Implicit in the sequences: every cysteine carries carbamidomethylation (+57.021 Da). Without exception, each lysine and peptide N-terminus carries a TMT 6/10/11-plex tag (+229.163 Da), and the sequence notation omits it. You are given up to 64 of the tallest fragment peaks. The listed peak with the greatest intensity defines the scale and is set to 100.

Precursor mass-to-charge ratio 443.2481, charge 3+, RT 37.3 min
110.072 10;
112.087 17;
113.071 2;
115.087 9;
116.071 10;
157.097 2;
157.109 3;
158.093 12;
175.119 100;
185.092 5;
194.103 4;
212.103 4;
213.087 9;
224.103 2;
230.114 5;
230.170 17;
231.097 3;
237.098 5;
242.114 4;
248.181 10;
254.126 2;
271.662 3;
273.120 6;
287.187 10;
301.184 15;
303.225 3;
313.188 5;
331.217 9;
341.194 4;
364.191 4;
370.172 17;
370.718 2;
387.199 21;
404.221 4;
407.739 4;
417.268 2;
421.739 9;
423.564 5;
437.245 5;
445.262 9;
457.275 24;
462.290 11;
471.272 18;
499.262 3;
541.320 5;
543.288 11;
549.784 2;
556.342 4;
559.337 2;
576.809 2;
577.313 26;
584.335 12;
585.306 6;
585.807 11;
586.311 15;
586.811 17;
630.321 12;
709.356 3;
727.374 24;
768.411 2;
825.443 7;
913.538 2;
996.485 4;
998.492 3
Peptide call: TNRPSGVPDR
Conf.: almost certain, 99%
Runners-up: none
Theoretical neutral mass: 1326.7207 Da
Error: +1.3 ppm
Intensity explained: 66%
Precursor neutral mass: 1326.722 Da
Order not fixed by the main ion series: P8-D9
Assignments: 112.087 is immonium R-NH3, 157.097 is int GV, 157.109 is y1-H2O, 158.093 is y1-NH3, 175.119 is y1, 185.092 is int PS, 194.103 is y3 2+, 213.087 is int PD, 224.103 is int PSG-H2O, 230.170 is whole tag, 242.114 is int PSG, 273.120 is y2-NH3, 301.184 is b3 2+, 303.225 is a1, 331.217 is b1, 341.194 is int RPS, 364.191 is y7 2+, 370.172 is y3-NH3, 387.199 is y3, 417.268 is a2, 421.739 is b6 2+, 437.245 is precursor-H2O 3+, 445.262 is b2, 471.272 is b7 2+, 499.262 is y9 2+, 543.288 is y5, 577.313 is b9 2+, 584.335 is b3-NH3, 630.321 is y6, 727.374 is y7, 825.443 is b6-NH3

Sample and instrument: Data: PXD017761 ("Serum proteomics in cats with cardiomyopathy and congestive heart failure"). Taxon: Felis catus. Experimental condition: material: serum. Digested with trypsin. Acquisition was done on Q Exactive.